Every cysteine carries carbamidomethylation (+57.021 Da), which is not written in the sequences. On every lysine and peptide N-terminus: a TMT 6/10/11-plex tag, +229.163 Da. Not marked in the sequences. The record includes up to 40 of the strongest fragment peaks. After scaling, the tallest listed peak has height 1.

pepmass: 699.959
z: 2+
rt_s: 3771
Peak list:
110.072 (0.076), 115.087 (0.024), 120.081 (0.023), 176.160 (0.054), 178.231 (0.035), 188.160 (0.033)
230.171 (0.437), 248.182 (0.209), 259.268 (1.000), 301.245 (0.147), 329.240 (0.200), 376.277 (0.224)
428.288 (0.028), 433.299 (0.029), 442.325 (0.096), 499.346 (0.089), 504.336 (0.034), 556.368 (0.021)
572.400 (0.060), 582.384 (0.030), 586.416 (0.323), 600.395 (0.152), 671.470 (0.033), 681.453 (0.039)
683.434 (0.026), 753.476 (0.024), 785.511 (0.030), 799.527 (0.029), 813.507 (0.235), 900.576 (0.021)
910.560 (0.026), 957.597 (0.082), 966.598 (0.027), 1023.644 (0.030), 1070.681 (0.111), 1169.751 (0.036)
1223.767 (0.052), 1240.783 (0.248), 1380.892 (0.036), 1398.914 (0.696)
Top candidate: VLGTVNPIK
Conf.: firm
Modified residues: only the fixed ones; Elemental formula: C59[13C]8H117N13[15N]2O16; Monoisotopic mass: 1397.9012 Da; Matched intensity: 60%; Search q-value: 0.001; Protein: Cysteine desulfurase SufS (sufS, O32164); Organism: Bacillus subtilis; Neutral mass: 1397.903 Da; Order not fixed by the main ion series: V5-N6
Labelled peaks: {"y1": 376.277, "y3": 586.416, "y5": 799.527, "y6": 900.576, "y7": 957.597, "y8": 1070.681, "b1": 329.240, "b2": 442.325, "b3": 499.346, "b4": 600.395, "b6": 813.507, "b7": 910.560, "b8": 1023.644, "y4-NH3": 683.434, "b4-H2O": 582.384, "b5-H2O": 681.453, "a1": 301.245, "a4": 572.400, "a6": 785.511, "prec": 1398.914, "cleaved tag": 230.171}

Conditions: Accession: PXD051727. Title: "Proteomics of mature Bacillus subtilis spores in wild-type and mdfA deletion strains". The origin of the sample is Bacillus subtilis PY79. Sample conditions: strain: PY79; material: mature spores; extract: high pH reversed-phase peptide fraction; fraction: 7. enzyme=trypsin. Note that the instrument was Orbitrap Fusion.